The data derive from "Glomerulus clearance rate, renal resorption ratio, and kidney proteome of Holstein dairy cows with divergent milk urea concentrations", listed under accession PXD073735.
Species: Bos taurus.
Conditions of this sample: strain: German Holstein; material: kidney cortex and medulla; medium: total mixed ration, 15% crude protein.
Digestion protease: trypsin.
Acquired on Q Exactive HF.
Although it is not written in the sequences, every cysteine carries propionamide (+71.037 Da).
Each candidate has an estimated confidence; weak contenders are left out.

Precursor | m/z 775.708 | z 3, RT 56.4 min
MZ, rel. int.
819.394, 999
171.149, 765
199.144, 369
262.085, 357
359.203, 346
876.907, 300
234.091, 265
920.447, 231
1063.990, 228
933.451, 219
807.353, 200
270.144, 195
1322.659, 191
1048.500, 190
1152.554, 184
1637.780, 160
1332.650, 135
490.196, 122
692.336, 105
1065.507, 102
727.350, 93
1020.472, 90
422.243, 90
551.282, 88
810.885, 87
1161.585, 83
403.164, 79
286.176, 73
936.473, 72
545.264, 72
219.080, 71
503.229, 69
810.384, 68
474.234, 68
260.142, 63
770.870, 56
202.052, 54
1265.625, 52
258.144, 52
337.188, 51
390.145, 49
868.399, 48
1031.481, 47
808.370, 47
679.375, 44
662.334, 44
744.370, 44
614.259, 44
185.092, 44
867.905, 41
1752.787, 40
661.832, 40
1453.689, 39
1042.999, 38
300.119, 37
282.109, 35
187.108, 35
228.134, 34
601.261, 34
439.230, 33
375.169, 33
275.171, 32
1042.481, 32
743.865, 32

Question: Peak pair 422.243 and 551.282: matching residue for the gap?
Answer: The gap amounts to 129.039; the matching residue is glutamate (E) at residue mass 129.043.

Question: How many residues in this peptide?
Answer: Length: 20 residues.

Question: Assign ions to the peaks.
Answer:
mz,ion
275.171,y2+ +QK
422.243,y3+ +F
551.282,y4+ +E
679.375,y5+ +K
936.473,y7+ +EQ
1065.507,y8+ +E
1152.554,y9+ +S
1265.625,y10+ +L
1322.659,y11+ +G
661.832,y11++
1453.689,y12+ +M
727.350,y12++
770.870,y13++ +S
1637.780,y14+ +P
819.394,y14++
876.907,y15++ +D
933.451,y16++ +I
1020.472,y17++ +C
1063.990,y18++ +S
199.144,b2+ +VV
286.176,b3+ +S
258.144,y2-NH3+
1048.500,y8-NH3+
810.384,y14-H2O++
810.885,y14-NH3++
867.905,y15-H2O++
868.399,y15-NH3++
171.149,a2+
185.092,int PS
187.108,int VS
219.080,int SM
234.091,int SC-CO
262.085,int SC
282.109,int DPS-H2O
300.119,int DPS
375.169,int SCI
403.164,int CID
474.234,int VSCI
490.196,int SCID
662.334,y11++ 13C

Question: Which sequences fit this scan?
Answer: VVSCIDPSMGLSEEQKEFQK, very strong

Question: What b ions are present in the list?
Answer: b2 and b3.

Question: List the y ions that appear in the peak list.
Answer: y2, y3, y4, y5, y7, y8, y9, y10, y11, y12, y13, y14, y15, y16, y17 and y18.